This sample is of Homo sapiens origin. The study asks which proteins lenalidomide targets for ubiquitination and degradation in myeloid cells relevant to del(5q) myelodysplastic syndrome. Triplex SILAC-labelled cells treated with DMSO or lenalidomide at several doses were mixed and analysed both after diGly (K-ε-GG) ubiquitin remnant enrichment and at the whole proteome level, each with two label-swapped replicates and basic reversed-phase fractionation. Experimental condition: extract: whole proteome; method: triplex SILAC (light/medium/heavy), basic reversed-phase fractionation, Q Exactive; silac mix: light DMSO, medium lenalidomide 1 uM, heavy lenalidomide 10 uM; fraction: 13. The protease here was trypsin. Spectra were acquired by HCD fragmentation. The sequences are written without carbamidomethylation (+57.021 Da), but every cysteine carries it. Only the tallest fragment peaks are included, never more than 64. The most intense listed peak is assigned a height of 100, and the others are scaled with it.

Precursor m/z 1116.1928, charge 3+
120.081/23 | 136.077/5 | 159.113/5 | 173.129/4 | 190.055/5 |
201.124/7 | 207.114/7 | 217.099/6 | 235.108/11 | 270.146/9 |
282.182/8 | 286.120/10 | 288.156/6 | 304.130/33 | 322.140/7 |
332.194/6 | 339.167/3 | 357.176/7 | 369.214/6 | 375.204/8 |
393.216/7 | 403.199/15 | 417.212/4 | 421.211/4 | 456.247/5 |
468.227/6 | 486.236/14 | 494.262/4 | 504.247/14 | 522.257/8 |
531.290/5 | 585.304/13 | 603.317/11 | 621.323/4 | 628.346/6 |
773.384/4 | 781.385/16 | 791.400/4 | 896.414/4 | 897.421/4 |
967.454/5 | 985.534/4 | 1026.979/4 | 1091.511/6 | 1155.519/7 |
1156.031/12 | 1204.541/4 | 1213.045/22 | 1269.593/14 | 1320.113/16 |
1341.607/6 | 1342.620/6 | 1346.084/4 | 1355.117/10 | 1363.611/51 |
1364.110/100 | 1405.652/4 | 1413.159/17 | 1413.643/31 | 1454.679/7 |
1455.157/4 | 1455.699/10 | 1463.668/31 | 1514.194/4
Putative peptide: FSSVTVSTIDEEEEEIEAREVADSYAQNAK
Confidence in the match: 99%
Could also be: n/a
Modified residues: none
Chemical formula: C141H220N36O58
Theoretical neutral mass: 3345.5372 Da
Error: +5.8 ppm
Protein's organism: Homo sapiens
Precursor neutral mass: 3345.557 Da
Residues the ladder does not order: F1-S2, E15-V21, S24-Y25, A26-Q27, N28-K30
Assignments:
- imm F, 120.081
- imm Y, 136.077
- y2-NH3, 201.124
- a2, 207.114
- b2-H2O, 217.099
- b2, 235.108
- internal SVT-H2O, 270.146
- internal SVT, 288.156
- b3-H2O, 304.130
- b3, 322.140
- y3, 332.194
- y6-NH3^2, 339.167
- a4, 393.216
- b4-H2O, 403.199
- b4, 421.211
- internal EARE, 486.236
- a5, 494.262
- b5-H2O, 504.247
- b5, 522.257
- y5, 531.290
- b6-H2O, 603.317
- b6, 621.323
- y7, 781.385
- b8-H2O, 791.400
- y8, 896.414
- y16^2, 897.421
- y9, 967.454
- y20^2, 1155.519
- y21-NH3^2, 1204.541
- y21^2, 1213.045
- y22^2, 1269.593
- y23^2, 1320.113
- y24-NH3^2, 1355.117
- y24^2, 1363.611
- y24^2+i, 1364.110
- y13-NH3, 1405.652
- y25^2, 1413.159
- y26-H2O^2, 1454.679
- y26-NH3^2, 1455.157
- y26^2, 1463.668